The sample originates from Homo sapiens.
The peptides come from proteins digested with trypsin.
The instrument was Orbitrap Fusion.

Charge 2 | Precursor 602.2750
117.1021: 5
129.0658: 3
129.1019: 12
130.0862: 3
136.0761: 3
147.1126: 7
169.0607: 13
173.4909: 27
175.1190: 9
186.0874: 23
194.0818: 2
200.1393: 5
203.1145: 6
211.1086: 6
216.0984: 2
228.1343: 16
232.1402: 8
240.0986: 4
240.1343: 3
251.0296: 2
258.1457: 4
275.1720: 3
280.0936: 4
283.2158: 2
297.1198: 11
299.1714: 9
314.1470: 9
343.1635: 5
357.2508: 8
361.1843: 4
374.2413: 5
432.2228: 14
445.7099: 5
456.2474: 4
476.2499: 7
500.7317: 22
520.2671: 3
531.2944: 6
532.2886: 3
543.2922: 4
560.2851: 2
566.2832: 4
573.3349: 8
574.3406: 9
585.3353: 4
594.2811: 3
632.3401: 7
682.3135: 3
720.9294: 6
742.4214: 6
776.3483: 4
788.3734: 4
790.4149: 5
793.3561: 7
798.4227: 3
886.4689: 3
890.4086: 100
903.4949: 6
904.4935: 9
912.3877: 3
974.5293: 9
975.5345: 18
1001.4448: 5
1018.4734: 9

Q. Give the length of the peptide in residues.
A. 11 residues.

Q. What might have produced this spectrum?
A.
* GQQPC[Carboxymethyl]TVAEGR [high]

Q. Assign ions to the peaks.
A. 175.1190 is y1, 232.1402 is y2, 361.1843 is y3, 432.2228 is y4, 531.2944 is y5, 632.3401 is y6, 793.3561 is y7, 890.4086 is y8, 445.7099 is y8++, 1018.4734 is y9, 186.0874 is b2, 314.1470 is b3, 1001.4448 is y9-NH3, 500.7317 is y9-H2O++, 169.0607 is b2-NH3, 297.1198 is b3-NH3
Another precursor seems to contribute: VQALNTVNQSK, charge 2, m/z 601.33; its peaks: 147.1126 is y1, 228.1343 is b2, 299.1714 is b3, 476.2499 is y4, 790.4149 is y7, 903.4949 is y8, 974.5293 is y9